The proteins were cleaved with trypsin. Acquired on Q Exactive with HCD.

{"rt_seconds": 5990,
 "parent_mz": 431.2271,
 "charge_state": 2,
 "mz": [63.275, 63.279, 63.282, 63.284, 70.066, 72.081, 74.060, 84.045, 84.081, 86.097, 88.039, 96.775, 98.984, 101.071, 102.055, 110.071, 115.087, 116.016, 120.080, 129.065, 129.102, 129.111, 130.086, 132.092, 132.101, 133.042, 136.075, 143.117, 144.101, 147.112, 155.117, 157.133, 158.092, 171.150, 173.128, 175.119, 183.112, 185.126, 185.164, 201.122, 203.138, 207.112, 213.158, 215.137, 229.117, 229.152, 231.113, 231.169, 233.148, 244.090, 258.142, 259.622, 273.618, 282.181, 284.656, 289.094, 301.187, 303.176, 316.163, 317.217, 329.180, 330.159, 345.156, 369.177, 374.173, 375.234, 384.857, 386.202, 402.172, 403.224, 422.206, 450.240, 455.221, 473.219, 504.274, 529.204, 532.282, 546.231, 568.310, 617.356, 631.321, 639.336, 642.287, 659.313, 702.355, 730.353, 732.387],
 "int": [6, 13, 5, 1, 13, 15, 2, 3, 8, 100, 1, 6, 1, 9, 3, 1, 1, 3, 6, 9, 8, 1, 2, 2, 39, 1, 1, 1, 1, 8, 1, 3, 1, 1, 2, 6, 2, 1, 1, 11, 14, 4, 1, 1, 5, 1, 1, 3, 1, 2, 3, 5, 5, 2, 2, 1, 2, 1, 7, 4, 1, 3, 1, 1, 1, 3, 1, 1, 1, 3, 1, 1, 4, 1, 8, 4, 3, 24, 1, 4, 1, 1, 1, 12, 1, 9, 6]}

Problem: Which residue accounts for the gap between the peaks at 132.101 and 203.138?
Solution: The gap is 71.037, which matches alanine (A), residue mass 71.037.

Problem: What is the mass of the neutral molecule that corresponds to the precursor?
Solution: Applying (m/z − 1.00728) × 2 yields 860.440 Da.

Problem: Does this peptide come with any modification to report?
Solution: Yes: carbamidomethylation on C4.

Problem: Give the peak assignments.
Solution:
84.045: imm(E-H2O)
84.081: imm(K-NH3)
86.097: imm(L/I)
101.071: imm(Q)
102.055: imm(E)
132.101: y1
133.042: imm(C(cam))
185.126: y2-H2O
203.138: y2
258.142: b2
273.618: b4^2+
289.094: internal QC[Carbamidomethyl]
330.159: b5^2+
345.156: internal C[Carbamidomethyl]LA
369.177: b3-NH3
386.202: b3
473.219: internal QC[Carbamidomethyl]LA
529.204: b4-NH3
546.231: b4
631.321: a5
642.287: b5-NH3
659.313: b5
702.355: a6
730.353: b6

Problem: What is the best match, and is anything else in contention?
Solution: KEQC[Carbamidomethyl]LAL
Certainty: 90%
Not ruled out: -

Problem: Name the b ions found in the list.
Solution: b2, b3, b4, b5 and b6.

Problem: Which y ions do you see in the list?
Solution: y1 and y2.

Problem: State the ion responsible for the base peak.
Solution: Peak at m/z 86.097, assigned imm(L/I): the immonium ion of leucine or isoleucine.